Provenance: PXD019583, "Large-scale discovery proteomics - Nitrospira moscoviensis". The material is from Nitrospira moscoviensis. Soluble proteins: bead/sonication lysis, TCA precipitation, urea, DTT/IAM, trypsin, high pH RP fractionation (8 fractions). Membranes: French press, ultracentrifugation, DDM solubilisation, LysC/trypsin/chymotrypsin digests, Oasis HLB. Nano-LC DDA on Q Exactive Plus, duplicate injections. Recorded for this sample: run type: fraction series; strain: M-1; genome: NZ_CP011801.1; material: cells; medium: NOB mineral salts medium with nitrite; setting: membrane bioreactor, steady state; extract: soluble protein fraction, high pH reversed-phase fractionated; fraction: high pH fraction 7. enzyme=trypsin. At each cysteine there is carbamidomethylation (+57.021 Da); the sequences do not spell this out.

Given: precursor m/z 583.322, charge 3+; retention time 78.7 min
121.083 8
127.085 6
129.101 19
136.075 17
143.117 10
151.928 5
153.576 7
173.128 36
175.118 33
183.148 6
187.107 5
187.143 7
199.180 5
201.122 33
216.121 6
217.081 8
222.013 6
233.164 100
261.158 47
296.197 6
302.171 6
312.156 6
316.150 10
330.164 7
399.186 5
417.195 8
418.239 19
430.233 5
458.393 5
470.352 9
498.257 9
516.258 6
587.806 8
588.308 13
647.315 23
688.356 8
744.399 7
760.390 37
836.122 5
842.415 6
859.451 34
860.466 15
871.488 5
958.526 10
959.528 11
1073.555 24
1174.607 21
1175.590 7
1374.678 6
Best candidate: LFISLTDVVINDKDR
Confidence: secure, 99%
Calculated mass: 1746.9516 Da | Intensity explained: 71% | Backbone bonds with an ion: 9 of 14 | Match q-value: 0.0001 | Protein match: Uncharacterized protein (NITMOv2_4189, A0A0K2GI85) | Position in protein: 42-56 | Measured neutral mass: 1746.944 Da | Order taken from the database: L1-F2, I3-L5, N11-D12, K13-D14
Ion assignments:
233.164,a2
261.158,b2
760.390,y6
173.128,IS-CO internal
859.451,y7
201.122,IS internal
175.118,y1
1073.555,y9
647.315,y5
1174.607,y10
418.239,y3
959.528,y8 M+1
316.150,TDV internal
958.526,y8
217.081,TD internal
587.806,y10²⁺
417.195,SLTD internal
744.399,y13²⁺
330.164,LTD internal
302.171,SLT internal
312.156,LTD-H2O internal
430.233,y7²⁺
871.488,b8-H2O